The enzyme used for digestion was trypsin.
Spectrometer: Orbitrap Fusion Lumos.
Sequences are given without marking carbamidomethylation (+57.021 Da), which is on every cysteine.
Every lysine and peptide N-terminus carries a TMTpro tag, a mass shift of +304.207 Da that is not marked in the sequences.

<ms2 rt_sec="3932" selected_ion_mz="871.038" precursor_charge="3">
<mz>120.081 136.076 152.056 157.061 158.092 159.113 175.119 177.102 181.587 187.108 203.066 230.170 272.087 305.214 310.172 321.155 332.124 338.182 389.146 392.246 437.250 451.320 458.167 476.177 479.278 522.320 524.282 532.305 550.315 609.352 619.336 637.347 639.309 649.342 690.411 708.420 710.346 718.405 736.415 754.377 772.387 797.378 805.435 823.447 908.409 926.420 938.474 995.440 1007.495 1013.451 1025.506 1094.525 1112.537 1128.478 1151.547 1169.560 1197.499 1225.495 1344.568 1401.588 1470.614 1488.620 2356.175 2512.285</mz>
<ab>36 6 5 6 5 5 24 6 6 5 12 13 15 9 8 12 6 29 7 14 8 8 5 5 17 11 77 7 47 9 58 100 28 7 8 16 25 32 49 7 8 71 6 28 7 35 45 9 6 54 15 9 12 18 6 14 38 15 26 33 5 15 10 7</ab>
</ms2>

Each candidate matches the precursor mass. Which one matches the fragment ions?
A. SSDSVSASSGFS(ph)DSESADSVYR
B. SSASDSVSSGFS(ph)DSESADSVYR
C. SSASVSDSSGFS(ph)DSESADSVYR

Final answer: C, SSASVSDSSGFS(ph)DSESADSVYR. Ion types: b and y; matched: 16 for A, 18 for B and 20 for C.

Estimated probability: 0.98
Peak annotations: [(120.081, "imm. F"), (136.076, "imm. Y"), (158.092, "y1-NH3"), (159.113, "internal SV-CO"), (175.119, "y1"), (187.108, "internal SV"), (203.066, "internal SD"), (305.214, "whole tag"), (321.155, "y2-NH3"), (338.182, "y2"), (392.246, "b1"), (437.250, "y3"), (479.278, "b2"), (522.320, "a3"), (524.282, "y4"), (532.305, "b3-H2O"), (550.315, "b3"), (609.352, "a4"), (619.336, "b4-H2O"), (637.347, "b4"), (639.309, "y5"), (708.420, "a5"), (710.346, "y6"), (718.405, "b5-H2O"), (736.415, "b5"), (797.378, "y7"), (805.435, "b6-H2O"), (823.447, "b6"), (908.409, "y8-H2O"), (926.420, "y8"), (938.474, "b7"), (995.440, "y9-H2O"), (1007.495, "b8-H2O"), (1013.451, "y9"), (1025.506, "b8"), (1094.525, "b9-H2O"), (1112.537, "b9"), (1128.478, "y10"), (1151.547, "b10-H2O"), (1169.560, "b10"), (1197.499, "y11-H3PO4"), (1344.568, "y12-H3PO4"), (1401.588, "y13-H3PO4"), (1488.620, "y14-H3PO4")]